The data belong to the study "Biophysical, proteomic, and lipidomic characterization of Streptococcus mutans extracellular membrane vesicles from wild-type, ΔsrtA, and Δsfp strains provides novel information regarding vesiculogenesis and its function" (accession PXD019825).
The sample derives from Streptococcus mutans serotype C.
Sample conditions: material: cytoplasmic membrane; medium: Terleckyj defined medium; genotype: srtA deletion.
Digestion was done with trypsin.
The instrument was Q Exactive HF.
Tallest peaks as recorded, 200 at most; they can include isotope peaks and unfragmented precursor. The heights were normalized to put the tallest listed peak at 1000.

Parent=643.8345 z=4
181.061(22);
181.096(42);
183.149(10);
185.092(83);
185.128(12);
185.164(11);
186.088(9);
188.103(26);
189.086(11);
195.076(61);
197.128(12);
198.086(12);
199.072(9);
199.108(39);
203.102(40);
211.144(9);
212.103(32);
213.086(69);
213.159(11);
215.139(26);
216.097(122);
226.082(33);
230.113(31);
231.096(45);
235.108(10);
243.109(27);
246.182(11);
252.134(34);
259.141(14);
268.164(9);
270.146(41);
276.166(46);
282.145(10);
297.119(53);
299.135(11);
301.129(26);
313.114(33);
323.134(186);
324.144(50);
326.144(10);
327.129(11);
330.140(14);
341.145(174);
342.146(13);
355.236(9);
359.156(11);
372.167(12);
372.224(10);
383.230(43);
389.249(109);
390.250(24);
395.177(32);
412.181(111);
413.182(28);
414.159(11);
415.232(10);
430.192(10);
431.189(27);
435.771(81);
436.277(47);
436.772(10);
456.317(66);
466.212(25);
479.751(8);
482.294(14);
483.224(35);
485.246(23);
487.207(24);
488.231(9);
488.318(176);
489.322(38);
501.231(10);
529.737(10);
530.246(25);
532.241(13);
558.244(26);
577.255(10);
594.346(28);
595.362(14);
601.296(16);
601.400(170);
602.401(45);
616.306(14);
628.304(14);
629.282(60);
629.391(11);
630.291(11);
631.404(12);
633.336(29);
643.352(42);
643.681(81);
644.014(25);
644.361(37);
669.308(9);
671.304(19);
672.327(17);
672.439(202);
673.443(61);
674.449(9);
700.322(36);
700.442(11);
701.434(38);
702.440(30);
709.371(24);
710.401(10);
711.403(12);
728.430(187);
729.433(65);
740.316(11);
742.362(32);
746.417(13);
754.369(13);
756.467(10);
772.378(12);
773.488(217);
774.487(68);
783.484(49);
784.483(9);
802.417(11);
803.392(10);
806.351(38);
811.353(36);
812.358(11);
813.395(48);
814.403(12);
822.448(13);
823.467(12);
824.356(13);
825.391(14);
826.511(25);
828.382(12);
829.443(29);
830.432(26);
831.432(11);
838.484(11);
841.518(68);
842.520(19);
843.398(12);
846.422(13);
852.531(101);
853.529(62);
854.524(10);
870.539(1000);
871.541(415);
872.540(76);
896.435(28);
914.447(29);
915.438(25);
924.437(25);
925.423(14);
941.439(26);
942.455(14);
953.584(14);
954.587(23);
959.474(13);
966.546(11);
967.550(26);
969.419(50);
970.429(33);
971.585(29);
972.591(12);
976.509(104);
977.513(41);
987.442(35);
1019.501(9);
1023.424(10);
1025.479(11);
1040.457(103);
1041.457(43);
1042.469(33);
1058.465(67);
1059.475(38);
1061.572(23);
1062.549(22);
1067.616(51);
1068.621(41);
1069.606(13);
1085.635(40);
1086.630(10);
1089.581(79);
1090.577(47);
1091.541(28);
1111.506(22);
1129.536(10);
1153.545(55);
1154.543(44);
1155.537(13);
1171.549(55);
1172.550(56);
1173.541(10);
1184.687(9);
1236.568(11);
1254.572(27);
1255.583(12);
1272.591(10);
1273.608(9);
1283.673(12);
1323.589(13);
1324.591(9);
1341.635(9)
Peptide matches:
1. ETQAAWHYALTSQNTPTALVLTR (firm, 99%)
Modifications: none
Theoretical neutral mass: 2571.3082 Da
Bond coverage: 16 of 22
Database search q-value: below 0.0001
Residues whose order the peaks leave open: E1-T2, W6-A9, S12-Q13, T22-R23
Interpreted peaks: int TP-H2O at 181.096, int AL at 185.128, int LV-CO at 185.164, int SQ-CO at 188.103, int TS at 189.086, int LT-H2O at 197.128, int SQ-H2O at 198.086, int TP at 199.108, a2 at 203.102, int TQ-H2O at 212.103, b2-H2O at 213.086, int LV at 213.159, int LT at 215.139, int SQ at 216.097, int TQ at 230.113, b2 at 231.096, int YA at 235.108, int QN at 243.109, int PTA-H2O at 252.134, y2-NH3 at 259.141, int PTA at 270.146, y2 at 276.166, int HY at 301.129, int WH at 324.144, int SQN at 330.140, b3-H2O at 341.145, b3-H2O iso1 at 342.146, b3 at 359.156, int HYA at 372.167, y3-NH3 at 372.224, int PTAL at 383.230, y3 at 389.249, y3 iso1 at 390.250, b4-H2O at 412.181, b4-H2O iso1 at 413.182, b4 at 430.192, int TSQN at 431.189, y8 2+ at 435.771, y8 2+ iso1 at 436.277, int PTALV at 482.294, int HYAL at 485.246, int WHY at 487.207, y4 at 488.318, y4 iso1 at 489.322, b5 at 501.231, b9 2+ at 529.737, int AWHY at 558.244, y5 at 601.400, y5 iso1 at 602.401, y6 at 672.439, y6 iso1 at 673.443, y6 iso2 at 674.449, y7 at 773.488, y7 iso1 at 774.487, b7-H2O at 806.351, y8-H2O at 852.531, y8-H2O iso1 at 853.529, y8 at 870.539, y8 iso1 at 871.541, y8 iso2 at 872.540, b8-H2O at 969.419, b8-H2O iso1 at 970.429, y9 at 971.585, y9 iso1 at 972.591, b9-H2O at 1040.457, b9-H2O iso1 at 1041.457, b9-H2O iso2 at 1042.469, b9 at 1058.465, b9 iso1 at 1059.475, y10-H2O at 1067.616, y10-H2O iso1 at 1068.621, y10 at 1085.635, y10 iso1 at 1086.630, b10-H2O at 1153.545, b10-H2O iso1 at 1154.543, b10-H2O iso2 at 1155.537, b10 at 1171.549, b10 iso1 at 1172.550, b11 at 1272.591